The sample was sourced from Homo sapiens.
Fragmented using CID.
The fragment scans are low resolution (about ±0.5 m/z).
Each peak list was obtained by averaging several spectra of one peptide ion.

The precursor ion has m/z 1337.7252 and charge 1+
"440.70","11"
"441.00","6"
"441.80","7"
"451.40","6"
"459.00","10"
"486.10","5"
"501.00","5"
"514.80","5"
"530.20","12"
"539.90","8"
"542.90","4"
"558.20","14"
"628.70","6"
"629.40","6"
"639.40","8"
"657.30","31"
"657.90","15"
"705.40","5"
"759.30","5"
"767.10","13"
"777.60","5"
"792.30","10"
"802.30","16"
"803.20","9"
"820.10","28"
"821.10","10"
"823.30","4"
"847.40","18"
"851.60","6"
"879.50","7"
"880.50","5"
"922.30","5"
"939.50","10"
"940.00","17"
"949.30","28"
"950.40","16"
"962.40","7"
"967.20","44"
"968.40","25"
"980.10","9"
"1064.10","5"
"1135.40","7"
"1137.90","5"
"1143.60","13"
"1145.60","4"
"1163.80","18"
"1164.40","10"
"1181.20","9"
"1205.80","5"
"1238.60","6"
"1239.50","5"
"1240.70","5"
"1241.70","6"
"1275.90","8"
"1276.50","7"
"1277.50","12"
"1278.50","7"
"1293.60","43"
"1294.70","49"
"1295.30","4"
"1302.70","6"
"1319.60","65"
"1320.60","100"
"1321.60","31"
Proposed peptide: PPYTVVYFPVR - 99%
Explained intensity: 42%
From protein: Glutathione S-transferase P (GSTP1, P09211)
Organism: Homo sapiens
Order not shown by the fragments: Y3-T4, Y7-F8, P9-R11
Fragment matches: 1320.60 precursor-NH3, 1319.60 precursor-H2O, 967.20 b8, 657.30 b6, 949.30 b8-H2O, 802.30 b7-H2O, 950.40 b8-H2O isotope, 558.20 b5, 1143.60 y9, 530.20 a5, 792.30 a7, 939.50 a8, 459.00 b4, 803.20 b7-H2O isotope